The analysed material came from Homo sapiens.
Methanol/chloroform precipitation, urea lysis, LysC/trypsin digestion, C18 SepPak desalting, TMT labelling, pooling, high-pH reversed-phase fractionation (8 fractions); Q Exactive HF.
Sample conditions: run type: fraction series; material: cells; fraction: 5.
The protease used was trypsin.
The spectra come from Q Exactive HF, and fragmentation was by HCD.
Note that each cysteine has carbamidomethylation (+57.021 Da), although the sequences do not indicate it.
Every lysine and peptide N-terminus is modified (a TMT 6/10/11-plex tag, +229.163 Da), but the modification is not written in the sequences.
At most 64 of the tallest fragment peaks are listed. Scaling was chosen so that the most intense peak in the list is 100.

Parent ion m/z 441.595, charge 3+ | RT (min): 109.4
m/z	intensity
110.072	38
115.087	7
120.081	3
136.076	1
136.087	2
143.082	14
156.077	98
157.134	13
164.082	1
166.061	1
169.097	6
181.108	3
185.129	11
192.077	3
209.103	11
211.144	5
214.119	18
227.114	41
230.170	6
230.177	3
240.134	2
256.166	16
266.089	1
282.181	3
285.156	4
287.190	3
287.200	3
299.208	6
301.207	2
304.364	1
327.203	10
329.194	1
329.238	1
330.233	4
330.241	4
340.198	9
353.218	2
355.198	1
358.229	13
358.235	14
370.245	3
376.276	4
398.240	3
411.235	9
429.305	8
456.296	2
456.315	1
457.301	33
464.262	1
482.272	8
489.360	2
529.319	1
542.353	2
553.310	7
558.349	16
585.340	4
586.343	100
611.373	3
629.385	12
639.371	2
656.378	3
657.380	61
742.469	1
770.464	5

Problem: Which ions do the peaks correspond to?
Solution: 156.077 y1 +H; 227.114 y2 +A; 340.198 y3 +L; 411.235 y4 +A; 482.272 y5 +A; 553.310 y6 +A; 301.207 b1 +A; 209.103 y2-H2O; 256.166 b3-NH3 2+; 115.087 internal-AA-CO; 143.082 internal-AA; 157.134 internal-AL-CO; 185.129 internal-AL; 214.119 internal-AAA; 327.203 internal-AAAL; 110.072 immonium H; 230.170 cleaved tag

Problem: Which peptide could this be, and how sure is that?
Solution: ARALEAAALAH - strong, 85%; other - very weak, 15%